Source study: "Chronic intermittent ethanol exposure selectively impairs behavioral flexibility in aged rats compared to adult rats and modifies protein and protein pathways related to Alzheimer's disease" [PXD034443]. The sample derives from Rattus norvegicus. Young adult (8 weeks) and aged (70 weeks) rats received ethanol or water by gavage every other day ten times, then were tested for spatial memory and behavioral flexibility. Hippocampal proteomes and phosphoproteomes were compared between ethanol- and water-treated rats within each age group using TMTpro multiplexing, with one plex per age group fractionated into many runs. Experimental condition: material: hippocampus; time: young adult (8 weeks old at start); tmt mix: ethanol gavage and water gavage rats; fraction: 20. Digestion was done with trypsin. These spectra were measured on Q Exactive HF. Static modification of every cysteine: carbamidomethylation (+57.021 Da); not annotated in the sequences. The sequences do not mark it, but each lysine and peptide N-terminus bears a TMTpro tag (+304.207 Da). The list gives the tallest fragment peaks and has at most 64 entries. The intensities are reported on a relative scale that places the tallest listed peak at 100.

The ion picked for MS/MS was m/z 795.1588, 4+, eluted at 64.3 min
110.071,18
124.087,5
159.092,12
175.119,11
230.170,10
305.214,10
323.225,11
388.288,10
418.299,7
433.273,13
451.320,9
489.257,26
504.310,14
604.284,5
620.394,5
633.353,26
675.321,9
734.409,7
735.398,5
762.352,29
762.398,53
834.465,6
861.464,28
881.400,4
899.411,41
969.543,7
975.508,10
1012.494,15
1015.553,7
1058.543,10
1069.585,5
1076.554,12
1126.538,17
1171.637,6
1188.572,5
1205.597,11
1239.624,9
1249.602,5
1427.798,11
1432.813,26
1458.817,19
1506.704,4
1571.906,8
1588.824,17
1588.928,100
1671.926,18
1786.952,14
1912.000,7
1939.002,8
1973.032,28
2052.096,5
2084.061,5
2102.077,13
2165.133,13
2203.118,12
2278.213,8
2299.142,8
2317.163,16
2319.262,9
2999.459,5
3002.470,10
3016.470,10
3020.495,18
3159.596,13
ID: QAEEVNTEWDKLNLHSADWQR
Confidence: high, 99%
Not ruled out: nothing close
Modified residues: only the fixed ones | Chemical formula: C127[13C]14H215N35[15N]4O44 | Precursor error: -2.4 ppm | Explained intensity: 58% | Bonds covered: 19 of 20 | Protein match: Dystrophin (Dmd, P11530) | Protein positions: 2899-2919 | Observed mass: 3176.606 Da | Residues the ladder does not order: W19-Q20
What each peak is: 110.071 imm(H), 159.092 imm(W), 175.119 y1, 305.214 intact tag, 433.273 b1, 489.257 y3, 504.310 b2, 604.284 y4, 633.353 b3, 675.321 y5, 762.352 y6, 762.398 b4, 861.464 b5, 881.400 y7-H2O, 899.411 y7, 975.508 b6, 1012.494 y8, 1058.543 b7-H2O, 1076.554 b7, 1126.538 y9, 1188.572 b8-NH3, 1205.597 b8, 1239.624 y10, 1506.704 b10, 1671.926 y11, 1786.952 y12, 1939.002 b11, 1973.032 y13, 2052.096 b12, 2084.061 y14-H2O, 2102.077 y14, 2203.118 y15, 2299.142 y16-H2O, 2317.163 y16